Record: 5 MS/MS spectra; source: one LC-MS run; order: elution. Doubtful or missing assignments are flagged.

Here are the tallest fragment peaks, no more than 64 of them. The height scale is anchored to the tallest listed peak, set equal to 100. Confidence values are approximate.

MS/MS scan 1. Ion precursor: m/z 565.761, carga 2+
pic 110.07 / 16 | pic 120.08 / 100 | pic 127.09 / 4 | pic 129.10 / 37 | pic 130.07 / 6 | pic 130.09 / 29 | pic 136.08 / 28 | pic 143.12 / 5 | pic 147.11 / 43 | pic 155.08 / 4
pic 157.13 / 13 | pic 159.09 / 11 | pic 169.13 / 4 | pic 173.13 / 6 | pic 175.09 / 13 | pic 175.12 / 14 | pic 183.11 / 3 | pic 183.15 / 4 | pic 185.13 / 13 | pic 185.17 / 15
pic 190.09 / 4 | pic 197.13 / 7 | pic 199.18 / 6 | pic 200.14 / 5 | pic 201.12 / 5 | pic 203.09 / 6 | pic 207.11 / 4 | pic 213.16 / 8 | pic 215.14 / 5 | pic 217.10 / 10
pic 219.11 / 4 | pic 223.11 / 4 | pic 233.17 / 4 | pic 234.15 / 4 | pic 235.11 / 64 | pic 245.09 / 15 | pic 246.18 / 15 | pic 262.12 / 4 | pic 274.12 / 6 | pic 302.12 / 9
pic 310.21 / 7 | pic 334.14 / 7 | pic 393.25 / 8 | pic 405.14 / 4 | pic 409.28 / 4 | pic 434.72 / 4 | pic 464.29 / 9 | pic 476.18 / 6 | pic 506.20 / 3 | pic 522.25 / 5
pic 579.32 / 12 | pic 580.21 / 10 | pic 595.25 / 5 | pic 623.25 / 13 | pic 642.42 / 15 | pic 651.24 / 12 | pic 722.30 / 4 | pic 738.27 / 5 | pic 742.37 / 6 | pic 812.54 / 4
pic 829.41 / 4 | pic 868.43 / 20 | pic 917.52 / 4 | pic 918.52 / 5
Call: D(-h2o)FGSYDAFVK 85%
Monoisotopic mass: 1129.5080 Da; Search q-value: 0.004; Order not shown by the fragments: D1-F2
Peaks accounted for:
pic 110.07 / 16 ? | pic 120.08 / 100 immonium F | pic 127.09 / 4 ? | pic 129.10 / 37 y1-H2O+ | pic 130.07 / 6 ? | pic 130.09 / 29 y1-NH3+ | pic 136.08 / 28 immonium Y | pic 143.12 / 5 ? | pic 147.11 / 43 y1+ | pic 155.08 / 4 ?
pic 157.13 / 13 ? | pic 159.09 / 11 ? | pic 169.13 / 4 ? | pic 173.13 / 6 ? | pic 175.09 / 13 ? | pic 175.12 / 14 ? | pic 183.11 / 3 ? | pic 183.15 / 4 ? | pic 185.13 / 13 ? | pic 185.17 / 15 ?
pic 190.09 / 4 ? | pic 197.13 / 7 ? | pic 199.18 / 6 ? | pic 200.14 / 5 ? | pic 201.12 / 5 ? | pic 203.09 / 6 ? | pic 207.11 / 4 ? | pic 213.16 / 8 ? | pic 215.14 / 5 ? | pic 217.10 / 10 a2+
pic 219.11 / 4 internal AF | pic 223.11 / 4 ? | pic 233.17 / 4 ? | pic 234.15 / 4 ? | pic 235.11 / 64 ? | pic 245.09 / 15 b2+ | pic 246.18 / 15 y2+ | pic 262.12 / 4 ? | pic 274.12 / 6 a3+ | pic 302.12 / 9 b3+
pic 310.21 / 7 ? | pic 334.14 / 7 internal DAF | pic 393.25 / 8 y3+ | pic 405.14 / 4 ? | pic 409.28 / 4 ? | pic 434.72 / 4 y8-H2O++ | pic 464.29 / 9 y4+ | pic 476.18 / 6 ? | pic 506.20 / 3 ? | pic 522.25 / 5 ?
pic 579.32 / 12 y5+ | pic 580.21 / 10 ? | pic 595.25 / 5 ? | pic 623.25 / 13 ? | pic 642.42 / 15 ? | pic 651.24 / 12 ? | pic 722.30 / 4 ? | pic 738.27 / 5 b7+ | pic 742.37 / 6 y6+ | pic 812.54 / 4 ?
pic 829.41 / 4 y7+ | pic 868.43 / 20 y8-H2O+ | pic 917.52 / 4 ? | pic 918.52 / 5 ?

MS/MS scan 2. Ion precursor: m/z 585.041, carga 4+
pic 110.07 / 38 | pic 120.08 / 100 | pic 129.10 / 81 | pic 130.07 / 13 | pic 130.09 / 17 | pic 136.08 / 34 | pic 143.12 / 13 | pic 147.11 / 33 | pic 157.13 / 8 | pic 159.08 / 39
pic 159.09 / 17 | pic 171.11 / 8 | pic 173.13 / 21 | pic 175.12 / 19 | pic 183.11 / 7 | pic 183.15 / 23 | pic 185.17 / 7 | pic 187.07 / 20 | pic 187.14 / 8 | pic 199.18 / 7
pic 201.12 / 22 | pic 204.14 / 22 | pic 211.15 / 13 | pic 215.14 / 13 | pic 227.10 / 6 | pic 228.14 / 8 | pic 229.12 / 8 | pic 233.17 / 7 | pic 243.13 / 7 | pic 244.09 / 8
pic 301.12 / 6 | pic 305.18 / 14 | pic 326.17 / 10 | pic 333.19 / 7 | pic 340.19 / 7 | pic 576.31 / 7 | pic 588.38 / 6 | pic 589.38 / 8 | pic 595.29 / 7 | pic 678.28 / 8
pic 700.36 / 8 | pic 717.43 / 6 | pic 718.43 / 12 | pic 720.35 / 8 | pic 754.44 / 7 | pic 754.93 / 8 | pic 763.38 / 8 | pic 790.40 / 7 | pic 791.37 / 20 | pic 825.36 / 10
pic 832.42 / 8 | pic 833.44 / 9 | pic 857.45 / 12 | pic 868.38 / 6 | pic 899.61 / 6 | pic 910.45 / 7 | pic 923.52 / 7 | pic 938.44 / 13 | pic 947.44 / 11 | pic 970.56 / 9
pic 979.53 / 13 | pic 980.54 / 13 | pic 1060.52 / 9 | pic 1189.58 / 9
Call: INDRYEFPLELDLDREN(deam)GK 95%
Monoisotopic mass: 2336.1285 Da; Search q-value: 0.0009; Order not shown by the fragments: I1-N2, D3-E6, P8-L9, L13-N17
Peaks accounted for:
pic 110.07 / 38 ? | pic 120.08 / 100 immonium F | pic 129.10 / 81 y1-H2O+ | pic 130.07 / 13 ? | pic 130.09 / 17 y1-NH3+ | pic 136.08 / 34 immonium Y | pic 143.12 / 13 ? | pic 147.11 / 33 y1+ | pic 157.13 / 8 ? | pic 159.08 / 39 ?
pic 159.09 / 17 ? | pic 171.11 / 8 ? | pic 173.13 / 21 ? | pic 175.12 / 19 ? | pic 183.11 / 7 ? | pic 183.15 / 23 ? | pic 185.17 / 7 ? | pic 187.07 / 20 ? | pic 187.14 / 8 ? | pic 199.18 / 7 ?
pic 201.12 / 22 ? | pic 204.14 / 22 y2+ | pic 211.15 / 13 ? | pic 215.14 / 13 ? | pic 227.10 / 6 ? | pic 228.14 / 8 b2+ | pic 229.12 / 8 ? | pic 233.17 / 7 ? | pic 243.13 / 7 ? | pic 244.09 / 8 ?
pic 301.12 / 6 ? | pic 305.18 / 14 ? | pic 326.17 / 10 ? | pic 333.19 / 7 ? | pic 340.19 / 7 ? | pic 576.31 / 7 ? | pic 588.38 / 6 ? | pic 589.38 / 8 ? | pic 595.29 / 7 y10++ | pic 678.28 / 8 ?
pic 700.36 / 8 y12++ | pic 717.43 / 6 ? | pic 718.43 / 12 ? | pic 720.35 / 8 ? | pic 754.44 / 7 ? | pic 754.93 / 8 ? | pic 763.38 / 8 a6+ | pic 790.40 / 7 ? | pic 791.37 / 20 b6+ | pic 825.36 / 10 ?
pic 832.42 / 8 y7+ | pic 833.44 / 9 ? | pic 857.45 / 12 ? | pic 868.38 / 6 ? | pic 899.61 / 6 ? | pic 910.45 / 7 a7+ | pic 923.52 / 7 ? | pic 938.44 / 13 b7+ | pic 947.44 / 11 y8+ | pic 970.56 / 9 ?
pic 979.53 / 13 ? | pic 980.54 / 13 ? | pic 1060.52 / 9 y9+ | pic 1189.58 / 9 y10+

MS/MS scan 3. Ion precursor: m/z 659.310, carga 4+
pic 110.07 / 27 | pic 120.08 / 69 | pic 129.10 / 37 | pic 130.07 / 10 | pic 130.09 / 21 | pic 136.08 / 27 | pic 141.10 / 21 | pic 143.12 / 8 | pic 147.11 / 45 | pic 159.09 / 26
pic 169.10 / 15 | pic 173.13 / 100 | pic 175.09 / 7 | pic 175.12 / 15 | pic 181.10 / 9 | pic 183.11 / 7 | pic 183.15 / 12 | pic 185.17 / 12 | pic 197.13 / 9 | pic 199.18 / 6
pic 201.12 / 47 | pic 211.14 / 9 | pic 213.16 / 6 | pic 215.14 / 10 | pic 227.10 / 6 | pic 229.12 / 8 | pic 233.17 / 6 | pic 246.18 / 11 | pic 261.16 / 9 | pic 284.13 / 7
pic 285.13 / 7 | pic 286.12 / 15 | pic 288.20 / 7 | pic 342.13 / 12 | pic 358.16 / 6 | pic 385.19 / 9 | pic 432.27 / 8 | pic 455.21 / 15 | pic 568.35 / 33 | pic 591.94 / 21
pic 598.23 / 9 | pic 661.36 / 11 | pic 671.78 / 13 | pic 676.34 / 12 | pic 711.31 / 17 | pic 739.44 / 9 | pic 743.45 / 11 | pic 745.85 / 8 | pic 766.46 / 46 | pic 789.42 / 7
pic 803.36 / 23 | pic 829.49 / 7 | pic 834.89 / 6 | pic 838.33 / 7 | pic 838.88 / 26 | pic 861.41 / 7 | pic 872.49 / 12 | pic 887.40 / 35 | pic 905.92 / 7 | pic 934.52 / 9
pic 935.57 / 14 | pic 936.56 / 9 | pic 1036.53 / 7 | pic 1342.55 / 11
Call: VHDDMLLAASEALAAQVTEEHFAK with a calcium ion in place of two protons (+37.947 Da) (unlocalised) 40%
Peaks accounted for:
pic 110.07 / 27 immonium H | pic 120.08 / 69 immonium F | pic 129.10 / 37 y1-H2O+ | pic 130.07 / 10 ? | pic 130.09 / 21 y1-NH3+ | pic 136.08 / 27 ? | pic 141.10 / 21 ? | pic 143.12 / 8 ? | pic 147.11 / 45 y1+ | pic 159.09 / 26 ?
pic 169.10 / 15 ? | pic 173.13 / 100 ? | pic 175.09 / 7 ? | pic 175.12 / 15 ? | pic 181.10 / 9 ? | pic 183.11 / 7 y3++ | pic 183.15 / 12 ? | pic 185.17 / 12 ? | pic 197.13 / 9 ? | pic 199.18 / 6 ?
pic 201.12 / 47 y2-NH3+ | pic 211.14 / 9 ? | pic 213.16 / 6 ? | pic 215.14 / 10 ? | pic 227.10 / 6 ? | pic 229.12 / 8 ? | pic 233.17 / 6 ? | pic 246.18 / 11 ? | pic 261.16 / 9 ? | pic 284.13 / 7 ?
pic 285.13 / 7 ? | pic 286.12 / 15 ? | pic 288.20 / 7 ? | pic 342.13 / 12 ? | pic 358.16 / 6 ? | pic 385.19 / 9 ? | pic 432.27 / 8 ? | pic 455.21 / 15 ? | pic 568.35 / 33 ? | pic 591.94 / 21 ?
pic 598.23 / 9 b5+ | pic 661.36 / 11 ? | pic 671.78 / 13 ? | pic 676.34 / 12 ? | pic 711.31 / 17 b6+ | pic 739.44 / 9 ? | pic 743.45 / 11 ? | pic 745.85 / 8 ? | pic 766.46 / 46 ? | pic 789.42 / 7 ?
pic 803.36 / 23 ? | pic 829.49 / 7 ? | pic 834.89 / 6 y15++ | pic 838.33 / 7 ? | pic 838.88 / 26 ? | pic 861.41 / 7 y7+ | pic 872.49 / 12 ? | pic 887.40 / 35 b17++ | pic 905.92 / 7 y17++ | pic 934.52 / 9 ?
pic 935.57 / 14 ? | pic 936.56 / 9 ? | pic 1036.53 / 7 ? | pic 1342.55 / 11 ?

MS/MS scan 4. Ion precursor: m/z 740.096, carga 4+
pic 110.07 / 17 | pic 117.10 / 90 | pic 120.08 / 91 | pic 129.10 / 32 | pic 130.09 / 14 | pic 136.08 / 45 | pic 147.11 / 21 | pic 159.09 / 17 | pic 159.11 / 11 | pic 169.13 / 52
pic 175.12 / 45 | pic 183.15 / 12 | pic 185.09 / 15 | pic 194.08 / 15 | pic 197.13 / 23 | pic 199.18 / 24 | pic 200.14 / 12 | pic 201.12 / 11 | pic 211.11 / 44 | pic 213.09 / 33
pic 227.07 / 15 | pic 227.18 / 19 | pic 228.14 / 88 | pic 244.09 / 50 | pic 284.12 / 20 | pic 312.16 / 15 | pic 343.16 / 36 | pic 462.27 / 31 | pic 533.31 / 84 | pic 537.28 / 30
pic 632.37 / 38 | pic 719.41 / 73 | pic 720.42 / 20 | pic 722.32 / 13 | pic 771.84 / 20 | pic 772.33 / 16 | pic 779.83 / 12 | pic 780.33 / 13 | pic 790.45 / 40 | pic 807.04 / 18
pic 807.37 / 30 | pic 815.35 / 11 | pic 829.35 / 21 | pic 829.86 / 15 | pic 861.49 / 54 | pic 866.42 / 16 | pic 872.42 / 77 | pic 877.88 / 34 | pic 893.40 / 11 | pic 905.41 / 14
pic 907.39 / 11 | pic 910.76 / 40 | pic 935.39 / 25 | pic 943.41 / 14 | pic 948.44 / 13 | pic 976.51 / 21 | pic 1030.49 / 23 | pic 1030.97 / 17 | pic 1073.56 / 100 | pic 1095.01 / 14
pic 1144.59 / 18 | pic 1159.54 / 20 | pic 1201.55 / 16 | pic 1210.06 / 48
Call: VQDPVTEEGAESVLSSFAPDAASVASSIR with a calcium ion in place of two protons (+37.947 Da) (unlocalised) 90%
Peaks accounted for:
pic 110.07 / 17 ? | pic 117.10 / 90 ? | pic 120.08 / 91 immonium F | pic 129.10 / 32 ? | pic 130.09 / 14 ? | pic 136.08 / 45 ? | pic 147.11 / 21 ? | pic 159.09 / 17 ? | pic 159.11 / 11 ? | pic 169.13 / 52 internal PV-CO
pic 175.12 / 45 y1+ | pic 183.15 / 12 ? | pic 185.09 / 15 internal DP-CO | pic 194.08 / 15 ? | pic 197.13 / 23 internal PV | pic 199.18 / 24 ? | pic 200.14 / 12 a2+ | pic 201.12 / 11 internal VT | pic 211.11 / 44 b2-NH3+ | pic 213.09 / 33 internal DP
pic 227.07 / 15 ? | pic 227.18 / 19 ? | pic 228.14 / 88 b2+ | pic 244.09 / 50 internal QD | pic 284.12 / 20 internal APD | pic 312.16 / 15 internal DPV | pic 343.16 / 36 b3+ | pic 462.27 / 31 y4+ | pic 533.31 / 84 y5+ | pic 537.28 / 30 y11++
pic 632.37 / 38 y6+ | pic 719.41 / 73 y7+ | pic 720.42 / 20 ? | pic 722.32 / 13 ? | pic 771.84 / 20 ? | pic 772.33 / 16 ? | pic 779.83 / 12 ? | pic 780.33 / 13 ? | pic 790.45 / 40 y8+ | pic 807.04 / 18 ?
pic 807.37 / 30 ? | pic 815.35 / 11 ? | pic 829.35 / 21 ? | pic 829.86 / 15 ? | pic 861.49 / 54 y9+ | pic 866.42 / 16 ? | pic 872.42 / 77 ? | pic 877.88 / 34 ? | pic 893.40 / 11 ? | pic 905.41 / 14 ?
pic 907.39 / 11 ? | pic 910.76 / 40 ? | pic 935.39 / 25 ? | pic 943.41 / 14 ? | pic 948.44 / 13 ? | pic 976.51 / 21 y10+ | pic 1030.49 / 23 y21++ | pic 1030.97 / 17 ? | pic 1073.56 / 100 y11+ | pic 1095.01 / 14 y22++
pic 1144.59 / 18 ? | pic 1159.54 / 20 y23++ | pic 1201.55 / 16 y24-NH3++ | pic 1210.06 / 48 y24++

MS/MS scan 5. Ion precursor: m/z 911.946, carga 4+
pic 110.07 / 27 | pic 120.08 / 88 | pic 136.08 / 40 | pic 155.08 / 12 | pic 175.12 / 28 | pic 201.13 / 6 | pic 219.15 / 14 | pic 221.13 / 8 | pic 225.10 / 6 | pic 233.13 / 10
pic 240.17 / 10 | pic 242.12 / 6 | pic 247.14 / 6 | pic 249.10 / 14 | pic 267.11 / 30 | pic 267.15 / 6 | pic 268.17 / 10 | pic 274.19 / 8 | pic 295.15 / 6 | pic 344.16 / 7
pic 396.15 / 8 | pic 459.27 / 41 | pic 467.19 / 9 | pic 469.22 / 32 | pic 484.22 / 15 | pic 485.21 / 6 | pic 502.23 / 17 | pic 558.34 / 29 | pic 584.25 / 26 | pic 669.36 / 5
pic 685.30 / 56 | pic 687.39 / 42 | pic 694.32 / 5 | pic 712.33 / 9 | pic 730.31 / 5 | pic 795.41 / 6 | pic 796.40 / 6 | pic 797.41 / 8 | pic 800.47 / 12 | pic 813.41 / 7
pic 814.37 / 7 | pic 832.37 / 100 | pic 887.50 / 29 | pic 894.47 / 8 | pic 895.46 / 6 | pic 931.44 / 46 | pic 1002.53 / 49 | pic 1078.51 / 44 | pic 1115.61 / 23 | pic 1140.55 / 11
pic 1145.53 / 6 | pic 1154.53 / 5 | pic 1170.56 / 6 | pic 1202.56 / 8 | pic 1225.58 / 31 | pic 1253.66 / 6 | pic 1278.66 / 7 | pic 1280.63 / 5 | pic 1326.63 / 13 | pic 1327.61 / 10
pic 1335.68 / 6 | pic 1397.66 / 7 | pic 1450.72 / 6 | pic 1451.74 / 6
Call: QSQSAPLTVEEQIM(ox)TIYTGTN(deam)GYLDSLEVGQVR 90%
Monoisotopic mass: 3643.7563 Da; Order not shown by the fragments: Q1-Q3, S4-A5, P6-T8, V9-E11, Q12-T20, G30-Q31
Peaks accounted for:
pic 110.07 / 27 ? | pic 120.08 / 88 ? | pic 136.08 / 40 immonium Y | pic 155.08 / 12 ? | pic 175.12 / 28 y1+ | pic 201.13 / 6 ? | pic 219.15 / 14 ? | pic 221.13 / 8 ? | pic 225.10 / 6 ? | pic 233.13 / 10 ?
pic 240.17 / 10 ? | pic 242.12 / 6 ? | pic 247.14 / 6 ? | pic 249.10 / 14 ? | pic 267.11 / 30 ? | pic 267.15 / 6 ? | pic 268.17 / 10 ? | pic 274.19 / 8 y2+ | pic 295.15 / 6 ? | pic 344.16 / 7 b3+
pic 396.15 / 8 ? | pic 459.27 / 41 y4+ | pic 467.19 / 9 ? | pic 469.22 / 32 ? | pic 484.22 / 15 b5-H2O+ | pic 485.21 / 6 b5-NH3+ | pic 502.23 / 17 b5+ | pic 558.34 / 29 y5+ | pic 584.25 / 26 ? | pic 669.36 / 5 y6-H2O+
pic 685.30 / 56 ? | pic 687.39 / 42 y6+ | pic 694.32 / 5 ? | pic 712.33 / 9 ? | pic 730.31 / 5 ? | pic 795.41 / 6 b8-H2O+ | pic 796.40 / 6 b8-NH3+ | pic 797.41 / 8 ? | pic 800.47 / 12 y7+ | pic 813.41 / 7 b8+
pic 814.37 / 7 ? | pic 832.37 / 100 ? | pic 887.50 / 29 y8+ | pic 894.47 / 8 b9-H2O+ | pic 895.46 / 6 b9-NH3+ | pic 931.44 / 46 ? | pic 1002.53 / 49 y9+ | pic 1078.51 / 44 ? | pic 1115.61 / 23 y10+ | pic 1140.55 / 11 ?
pic 1145.53 / 6 ? | pic 1154.53 / 5 ? | pic 1170.56 / 6 b11+ | pic 1202.56 / 8 ? | pic 1225.58 / 31 ? | pic 1253.66 / 6 ? | pic 1278.66 / 7 y11+ | pic 1280.63 / 5 b12-H2O+ | pic 1326.63 / 13 ? | pic 1327.61 / 10 ?
pic 1335.68 / 6 y12+ | pic 1397.66 / 7 ? | pic 1450.72 / 6 y13+ | pic 1451.74 / 6 ?

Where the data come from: Protein cleavage by trypsin. Peptide fragmentation: HCD.